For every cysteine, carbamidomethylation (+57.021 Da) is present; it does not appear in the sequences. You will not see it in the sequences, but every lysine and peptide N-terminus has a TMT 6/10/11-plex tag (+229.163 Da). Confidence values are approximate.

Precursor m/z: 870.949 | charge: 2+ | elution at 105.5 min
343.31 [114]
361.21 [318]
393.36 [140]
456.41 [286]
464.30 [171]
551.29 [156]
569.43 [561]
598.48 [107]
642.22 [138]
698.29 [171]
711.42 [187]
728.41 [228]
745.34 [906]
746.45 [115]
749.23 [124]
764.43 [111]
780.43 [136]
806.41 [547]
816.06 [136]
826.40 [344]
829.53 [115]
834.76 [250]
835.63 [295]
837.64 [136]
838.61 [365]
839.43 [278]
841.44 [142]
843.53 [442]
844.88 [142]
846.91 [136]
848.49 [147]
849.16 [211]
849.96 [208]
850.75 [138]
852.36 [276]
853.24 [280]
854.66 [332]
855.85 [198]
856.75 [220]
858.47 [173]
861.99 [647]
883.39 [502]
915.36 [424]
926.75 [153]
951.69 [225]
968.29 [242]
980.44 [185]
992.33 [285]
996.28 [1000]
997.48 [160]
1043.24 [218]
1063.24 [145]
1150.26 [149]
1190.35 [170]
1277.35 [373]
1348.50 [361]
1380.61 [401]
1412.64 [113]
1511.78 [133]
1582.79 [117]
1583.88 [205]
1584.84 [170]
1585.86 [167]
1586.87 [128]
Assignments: 996.28 is b7+, 745.34 is y6+, 861.99 is p-H2O++, 883.39 is b6+, 915.36 is y8+, 1380.61 is b11+, 1277.35 is y11+, 1348.50 is y12+, 826.40 is b5+, 361.21 is y2+, 1043.24 is y9+, 858.47 is y7+, 464.30 is b2+, 698.29 is b4+, 1190.35 is y10+, 551.29 is b3+, 393.36 is b1+, 746.45 is y6+ iso1
Suggested sequence: YASFQGIPSAEWR, high
PTMs: only the fixed ones
Monoisotopic mass: 1739.8834 Da
Intensity explained: 41%
Bond coverage: 8 of 12
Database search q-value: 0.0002
Protein match: LHFPL tetraspan subfamily member 6 protein (LHFPL6, Q9Y693)
Precursor neutral mass: 1739.883 Da
Stretches of unproven order: P8-E11, W12-R13

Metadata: The sample analysed here came from Homo sapiens. The sample: run type: fraction series; material: hiPSC-derived pancreatic endocrine cells and adult pancreatic islets (mixed in TMT pool); extract: basic pH reversed-phase peptide fraction. Protease for the digest: trypsin. Peptides were fragmented with CID and the spectra were recorded on Orbitrap Fusion. Fragment m/z values are accurate only to about 0.5.